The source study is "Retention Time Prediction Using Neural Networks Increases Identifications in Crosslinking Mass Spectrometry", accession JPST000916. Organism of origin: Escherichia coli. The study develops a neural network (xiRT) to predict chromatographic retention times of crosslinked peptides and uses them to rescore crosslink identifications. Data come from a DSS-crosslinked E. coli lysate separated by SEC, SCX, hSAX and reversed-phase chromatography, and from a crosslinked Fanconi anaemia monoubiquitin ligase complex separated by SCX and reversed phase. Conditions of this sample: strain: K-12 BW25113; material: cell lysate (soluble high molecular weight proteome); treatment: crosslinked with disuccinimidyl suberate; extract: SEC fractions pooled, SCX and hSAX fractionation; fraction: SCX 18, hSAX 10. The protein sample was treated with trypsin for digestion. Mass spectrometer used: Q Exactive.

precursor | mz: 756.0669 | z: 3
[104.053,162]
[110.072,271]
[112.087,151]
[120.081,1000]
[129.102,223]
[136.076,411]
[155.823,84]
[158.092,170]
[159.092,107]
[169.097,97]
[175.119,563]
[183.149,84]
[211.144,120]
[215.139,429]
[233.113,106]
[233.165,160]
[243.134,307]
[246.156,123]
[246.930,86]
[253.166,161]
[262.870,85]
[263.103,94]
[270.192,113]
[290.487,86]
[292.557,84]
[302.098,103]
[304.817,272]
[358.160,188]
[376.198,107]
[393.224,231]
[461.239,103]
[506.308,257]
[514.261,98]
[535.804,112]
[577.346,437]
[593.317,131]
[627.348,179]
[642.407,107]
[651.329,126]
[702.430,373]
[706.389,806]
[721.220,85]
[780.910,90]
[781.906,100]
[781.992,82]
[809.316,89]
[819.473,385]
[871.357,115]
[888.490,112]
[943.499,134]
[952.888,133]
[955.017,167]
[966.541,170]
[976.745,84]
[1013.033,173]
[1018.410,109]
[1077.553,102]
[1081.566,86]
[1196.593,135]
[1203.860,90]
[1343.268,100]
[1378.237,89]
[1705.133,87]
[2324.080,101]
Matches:
1) IEDLRPFKADDFIEALFAR	99%
Modifications: none | Share of listed intensity explained: 57% | Bond coverage: 13 of 18 | Protein's organism: Escherichia coli
Assigned peaks: 112.087 [imm(R-NH3)]; 120.081 [imm(F)]; 158.092 [y1-NH3]; 175.119 [y1]; 215.139 [a2]; 243.134 [b2]; 246.156 [y2]; 263.103 [internal DF]; 270.192 [internal LR]; 302.098 [internal ADD]; 358.160 [b3]; 376.198 [y3-NH3]; 393.224 [y3]; 461.239 [internal FIEA]; 506.308 [y4]; 514.261 [internal EDLR]; 535.804 [b9 2+]; 577.346 [y5]; 593.317 [b10 2+]; 627.348 [b5]; 706.389 [y6]; 780.910 [b13 2+]; 819.473 [y7]; 955.017 [y16 2+]; 966.541 [y8]; 1081.566 [y9]; 1196.593 [y10]